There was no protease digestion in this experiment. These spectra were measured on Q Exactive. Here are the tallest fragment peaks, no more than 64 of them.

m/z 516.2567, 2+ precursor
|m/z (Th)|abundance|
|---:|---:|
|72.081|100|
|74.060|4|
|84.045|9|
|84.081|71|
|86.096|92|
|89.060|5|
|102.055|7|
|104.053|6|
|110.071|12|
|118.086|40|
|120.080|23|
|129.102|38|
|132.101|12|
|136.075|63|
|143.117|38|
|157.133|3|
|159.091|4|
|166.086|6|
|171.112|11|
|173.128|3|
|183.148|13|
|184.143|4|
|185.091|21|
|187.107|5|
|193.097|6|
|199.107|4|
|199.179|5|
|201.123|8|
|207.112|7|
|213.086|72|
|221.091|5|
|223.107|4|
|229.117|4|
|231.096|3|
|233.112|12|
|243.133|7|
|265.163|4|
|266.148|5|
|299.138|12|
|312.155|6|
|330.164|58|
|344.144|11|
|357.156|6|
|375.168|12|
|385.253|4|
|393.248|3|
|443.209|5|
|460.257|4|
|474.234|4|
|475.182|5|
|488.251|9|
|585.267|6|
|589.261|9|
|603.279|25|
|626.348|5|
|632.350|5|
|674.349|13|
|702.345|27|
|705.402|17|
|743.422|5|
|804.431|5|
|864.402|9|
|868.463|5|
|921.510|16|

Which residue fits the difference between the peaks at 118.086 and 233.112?
The interval measures 115.026 and matches aspartate (D), residue mass 115.027.

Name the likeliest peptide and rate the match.
KMDIDVPDV
Confidence: 0.99

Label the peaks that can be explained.
imm V = 72.081; imm L/I = 86.096; imm K-17 = 84.081; y3 = 330.164; y1 = 118.086; b6 = 702.345; b5 = 603.279; a6 = 674.349; b3 = 375.168; y2 = 233.112; int(DID) = 344.144; b4 = 488.251; b3-18 = 357.156; b5-18 = 585.267; y3-18 = 312.155; imm M = 104.053; int(DIDV) = 443.209; int(MDID) = 475.182; a4 = 460.257

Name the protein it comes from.
Neuroblast differentiation-associated protein AHNAK (AHNAK, Q09666), residues 858 to 866.